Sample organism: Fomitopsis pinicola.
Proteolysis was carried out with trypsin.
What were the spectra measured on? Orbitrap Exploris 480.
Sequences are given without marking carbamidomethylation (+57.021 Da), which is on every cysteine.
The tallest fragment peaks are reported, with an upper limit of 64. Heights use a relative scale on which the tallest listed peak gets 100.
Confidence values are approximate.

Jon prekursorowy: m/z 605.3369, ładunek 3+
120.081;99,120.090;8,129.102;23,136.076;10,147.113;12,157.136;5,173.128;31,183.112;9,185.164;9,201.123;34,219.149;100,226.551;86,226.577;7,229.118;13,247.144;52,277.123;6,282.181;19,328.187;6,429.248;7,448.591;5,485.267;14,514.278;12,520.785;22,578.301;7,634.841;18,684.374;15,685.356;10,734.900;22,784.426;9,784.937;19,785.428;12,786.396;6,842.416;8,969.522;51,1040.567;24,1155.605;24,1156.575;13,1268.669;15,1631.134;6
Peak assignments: imm(F) (120.081), y1-H2O (129.102), y1 (147.113), int(VT-CO) (173.128), int(VT-H2O) (183.112), int(VT) (201.123), a2 (219.149), int(ID) (229.118), b2 (247.144), int(VID) (328.187), b4-H2O (429.248), y8++ (485.267), y9++ (520.785), y10++ (578.301), y11++ (634.841), y12++ (684.374), y13++ (734.900), y14++ (784.426), y8 (969.522), y9 (1040.567), y10 (1155.605), y11 (1268.669)
Peptide matches:
  FVVTVIDAPGHRDFIK (confidence 99%)
Mods: none
Calculated mass: 1812.9887 Da
Mass error: +0.1 ppm
Share of listed intensity explained: 72%
Cleavages seen: 8 of 15
Observed mass: 1812.989 Da